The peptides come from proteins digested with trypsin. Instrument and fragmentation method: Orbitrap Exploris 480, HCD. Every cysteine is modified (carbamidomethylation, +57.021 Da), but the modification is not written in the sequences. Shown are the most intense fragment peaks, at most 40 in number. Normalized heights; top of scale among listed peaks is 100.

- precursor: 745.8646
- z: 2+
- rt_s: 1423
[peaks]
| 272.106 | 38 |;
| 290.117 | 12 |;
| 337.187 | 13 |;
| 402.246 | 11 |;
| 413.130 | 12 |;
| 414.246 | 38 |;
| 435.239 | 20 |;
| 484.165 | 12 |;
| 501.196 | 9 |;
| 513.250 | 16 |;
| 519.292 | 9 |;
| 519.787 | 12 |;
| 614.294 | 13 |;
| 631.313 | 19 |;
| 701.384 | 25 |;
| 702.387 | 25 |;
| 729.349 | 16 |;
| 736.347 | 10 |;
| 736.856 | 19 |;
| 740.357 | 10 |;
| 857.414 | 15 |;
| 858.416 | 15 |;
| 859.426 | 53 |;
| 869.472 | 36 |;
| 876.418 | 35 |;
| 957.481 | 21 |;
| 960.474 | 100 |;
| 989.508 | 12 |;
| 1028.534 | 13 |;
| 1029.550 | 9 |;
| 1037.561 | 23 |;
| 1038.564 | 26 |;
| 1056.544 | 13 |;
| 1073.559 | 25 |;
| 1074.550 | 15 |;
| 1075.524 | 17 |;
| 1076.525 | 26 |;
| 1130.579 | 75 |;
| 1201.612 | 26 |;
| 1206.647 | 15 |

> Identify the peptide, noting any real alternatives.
{"GTMAGLTLDNDAVGR": "almost certain"}

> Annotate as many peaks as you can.
402.246 is y4, 631.313 is y6, 859.426 is y8, 960.474 is y9, 1073.559 is y10, 1130.579 is y11, 1201.612 is y12, 290.117 is b3, 272.106 is b3-H2O, 513.250 is b6-H2O, 614.294 is b7-H2O, 736.856 is parent-H2O^2+

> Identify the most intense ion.
The ion at m/z 960.474 is y9, corresponding to the last 9 residues (TLDNDAVGR), charge 1+.

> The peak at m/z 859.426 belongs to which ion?
Ion y8 is the peak at m/z 859.426: the last 8 residues (LDNDAVGR), charge 1+.

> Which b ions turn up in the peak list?
b3.